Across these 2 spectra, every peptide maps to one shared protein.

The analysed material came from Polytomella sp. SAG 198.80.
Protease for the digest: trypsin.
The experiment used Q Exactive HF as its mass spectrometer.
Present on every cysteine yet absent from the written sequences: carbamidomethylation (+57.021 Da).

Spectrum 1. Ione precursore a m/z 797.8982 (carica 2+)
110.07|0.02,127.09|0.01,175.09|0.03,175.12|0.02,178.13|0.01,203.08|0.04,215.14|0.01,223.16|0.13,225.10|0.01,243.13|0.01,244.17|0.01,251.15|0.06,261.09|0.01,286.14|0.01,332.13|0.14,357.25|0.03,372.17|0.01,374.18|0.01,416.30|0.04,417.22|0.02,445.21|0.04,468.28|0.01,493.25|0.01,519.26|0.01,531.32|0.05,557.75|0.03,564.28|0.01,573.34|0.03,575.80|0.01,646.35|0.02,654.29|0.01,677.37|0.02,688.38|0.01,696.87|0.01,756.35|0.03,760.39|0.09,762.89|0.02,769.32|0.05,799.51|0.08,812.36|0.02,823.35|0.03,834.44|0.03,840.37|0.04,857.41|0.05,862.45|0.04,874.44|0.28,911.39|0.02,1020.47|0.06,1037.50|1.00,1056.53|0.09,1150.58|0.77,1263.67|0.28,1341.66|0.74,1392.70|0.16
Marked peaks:
  175.12 y1
  416.30 y3
  531.32 y4
  646.35 y5
  760.39 y6
  874.44 y7
  1037.50 y8
  519.26 y8++
  1150.58 y9
  575.80 y9++
  1263.67 y10
  203.08 b2
  332.13 b3
  445.21 b4
  857.41 y7-NH3
  1020.47 y8-NH3
  175.09 a2
  417.22 a4
  215.14 internal EI-CO
  243.13 internal EI
  261.09 internal ME
  374.18 internal MEI
Peptide matches:
- AMEILYNNDDLKR, 99%

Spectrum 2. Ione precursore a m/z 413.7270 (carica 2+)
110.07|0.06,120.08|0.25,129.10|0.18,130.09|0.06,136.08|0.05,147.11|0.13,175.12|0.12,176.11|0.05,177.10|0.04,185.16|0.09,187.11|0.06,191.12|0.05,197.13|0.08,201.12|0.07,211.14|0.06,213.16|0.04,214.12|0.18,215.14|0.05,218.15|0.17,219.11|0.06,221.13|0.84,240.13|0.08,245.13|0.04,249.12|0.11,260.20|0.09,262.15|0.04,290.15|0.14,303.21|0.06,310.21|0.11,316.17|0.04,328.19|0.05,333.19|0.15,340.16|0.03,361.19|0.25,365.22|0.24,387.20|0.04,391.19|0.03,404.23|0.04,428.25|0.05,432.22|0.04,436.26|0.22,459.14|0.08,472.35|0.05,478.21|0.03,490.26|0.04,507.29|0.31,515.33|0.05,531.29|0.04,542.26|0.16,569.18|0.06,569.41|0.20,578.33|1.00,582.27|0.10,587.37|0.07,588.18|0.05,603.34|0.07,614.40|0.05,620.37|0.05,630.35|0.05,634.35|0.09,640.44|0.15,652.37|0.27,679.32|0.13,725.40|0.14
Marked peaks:
  147.11 y1
  218.15 y2
  365.22 y3
  436.26 y4
  507.29 y5
  578.33 y6
  725.40 y7
  249.12 b2
  129.10 y1-H2O
  130.09 y1-NH3
  201.12 y2-NH3
  490.26 y5-NH3
  221.13 a2
  191.12 internal FA-CO
  214.12 internal AAA
  219.11 internal FA
  290.15 internal FAA
  361.19 internal FAAA
  120.08 F immonium
Peptide matches:
- TFAAAFAK, 99%

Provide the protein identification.
Carbamoyl phosphate synthase arginine-specific large chain, chloroplastic (PPAR00522_LOCUS9383, A0A7S0YCQ4, Polytomella parva).

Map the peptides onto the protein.
AMEILYNNDDLKR (693-705), TFAAAFAK (893-900).

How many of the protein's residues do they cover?
The covered part amounts to 21 of 1055 residues (2%).